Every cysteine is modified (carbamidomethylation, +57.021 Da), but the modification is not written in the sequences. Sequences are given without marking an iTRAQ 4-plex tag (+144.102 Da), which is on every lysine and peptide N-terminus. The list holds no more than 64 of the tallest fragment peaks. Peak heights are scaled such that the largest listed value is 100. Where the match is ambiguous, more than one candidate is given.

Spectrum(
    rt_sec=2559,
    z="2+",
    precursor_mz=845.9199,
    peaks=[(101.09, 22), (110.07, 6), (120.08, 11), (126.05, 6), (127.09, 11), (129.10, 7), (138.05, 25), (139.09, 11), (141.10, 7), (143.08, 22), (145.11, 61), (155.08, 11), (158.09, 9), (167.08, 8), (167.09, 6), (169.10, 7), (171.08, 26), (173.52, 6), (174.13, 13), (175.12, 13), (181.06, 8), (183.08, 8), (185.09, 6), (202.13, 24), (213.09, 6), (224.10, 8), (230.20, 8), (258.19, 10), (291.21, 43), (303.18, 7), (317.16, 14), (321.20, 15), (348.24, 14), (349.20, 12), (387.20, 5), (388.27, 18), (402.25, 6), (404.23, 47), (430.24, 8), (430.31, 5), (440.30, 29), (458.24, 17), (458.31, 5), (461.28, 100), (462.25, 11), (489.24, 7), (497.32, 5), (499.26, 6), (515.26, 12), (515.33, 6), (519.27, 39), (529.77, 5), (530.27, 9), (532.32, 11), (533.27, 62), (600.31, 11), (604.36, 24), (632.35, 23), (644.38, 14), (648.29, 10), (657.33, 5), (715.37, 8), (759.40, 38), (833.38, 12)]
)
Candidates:
  LLSGEDVGQDEGATR (very strong)
Chemical formula: C66[13C]3H115N20[15N]O28
Calculated mass: 1689.8291 Da
Precursor mass error: -2.3 ppm
Explained intensity: 34%
Bonds covered: 10 of 14
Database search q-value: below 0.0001
Source protein: Spectrin beta chain, erythrocytic (SPTB, P11277)
Position in protein: 765-779
Organism: Homo sapiens
Stretches of unproven order: L2-S3, G8-Q9, G12-T14
Fragment ions: 175.12 (y1); 404.23 (y4); 533.27 (y5); 648.29 (y6); 833.38 (y8); 258.19 (b1); 458.31 (b3); 515.33 (b4); 644.38 (b5); 759.40 (b6); 158.09 (y1-17); 387.20 (y4-17); 515.26 (y5-18); 440.30 (b3-18); 497.32 (b4-18); 230.20 (a1); 430.31 (a3); 145.11 (tag ion)

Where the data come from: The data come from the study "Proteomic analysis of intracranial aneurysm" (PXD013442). Derived from Homo sapiens. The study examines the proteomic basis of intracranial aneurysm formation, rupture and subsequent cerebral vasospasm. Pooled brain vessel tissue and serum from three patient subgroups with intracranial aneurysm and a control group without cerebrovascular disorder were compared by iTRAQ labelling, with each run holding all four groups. Sample details: material: brain vessel tissue; groups in itraq mix: control and three intracranial aneurysm subgroups (pooled). Enzyme used for proteolysis: trypsin. Precursors were fragmented using HCD; instrument: LTQ Orbitrap.